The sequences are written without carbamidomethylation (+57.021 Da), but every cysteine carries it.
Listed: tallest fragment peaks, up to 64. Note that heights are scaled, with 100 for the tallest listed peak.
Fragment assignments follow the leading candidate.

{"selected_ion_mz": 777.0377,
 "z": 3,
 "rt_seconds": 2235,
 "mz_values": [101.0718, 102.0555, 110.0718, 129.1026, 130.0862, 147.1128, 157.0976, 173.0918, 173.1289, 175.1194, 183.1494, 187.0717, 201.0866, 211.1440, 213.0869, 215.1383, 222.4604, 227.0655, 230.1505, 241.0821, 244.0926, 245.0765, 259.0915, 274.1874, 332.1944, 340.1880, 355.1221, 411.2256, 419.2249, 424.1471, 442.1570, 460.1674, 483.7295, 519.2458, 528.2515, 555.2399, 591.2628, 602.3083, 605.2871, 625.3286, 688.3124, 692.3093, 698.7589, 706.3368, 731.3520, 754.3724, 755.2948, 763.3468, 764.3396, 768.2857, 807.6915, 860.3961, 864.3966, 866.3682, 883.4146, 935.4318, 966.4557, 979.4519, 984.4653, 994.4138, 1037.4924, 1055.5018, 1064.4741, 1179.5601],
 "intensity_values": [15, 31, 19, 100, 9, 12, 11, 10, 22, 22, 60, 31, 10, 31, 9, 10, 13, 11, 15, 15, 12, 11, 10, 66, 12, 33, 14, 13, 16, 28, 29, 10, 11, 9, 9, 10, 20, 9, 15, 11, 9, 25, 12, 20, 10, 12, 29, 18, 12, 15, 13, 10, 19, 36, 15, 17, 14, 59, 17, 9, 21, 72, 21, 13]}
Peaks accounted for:
- 591.26: y_5
- 692.31: y_6 +T
- 763.35: y_7 +A
- 864.40: y_8 +T
- 935.43: y_9 +A
- 1064.47: y_10 +E
- 625.33: b_6
- 754.37: b_7 +E
- 883.41: b_8 +E
- 984.47: b_9 +T
- 1055.50: b_10 +A
- 528.25: b_10++
- 187.07: y_2-H2O
- 966.46: b_9-H2O
- 483.73: b_9-H2O++
- 1037.49: b_10-H2O
- 519.25: b_10-H2O++
- 340.19: internal-PIE
- 411.23: internal-APIE
- 101.07: imm(Q)
- 102.06: imm(E)
Putative IDs: {"KPAEQAEETAPIEATATKEEEG": "near certain"}
PTMs: none; Calculated monoisotopic mass: 2328.0969 Da; Source protein: Mitochondrial intermembrane space import and assembly protein 40 (CHCHD4, Q8N4Q1); Location: 119-140; Species: Homo sapiens; Measured neutral mass: 2328.091 Da; Residues whose order the peaks leave open: K1-A6, P11-I12, K18-G22

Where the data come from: Organism: Homo sapiens. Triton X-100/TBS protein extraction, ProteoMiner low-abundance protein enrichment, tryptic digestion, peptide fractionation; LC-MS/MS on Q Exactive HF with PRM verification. The sample: material: kidney tissue; method: LC-MS/MS, Q Exactive HF. Frag. method: HCD.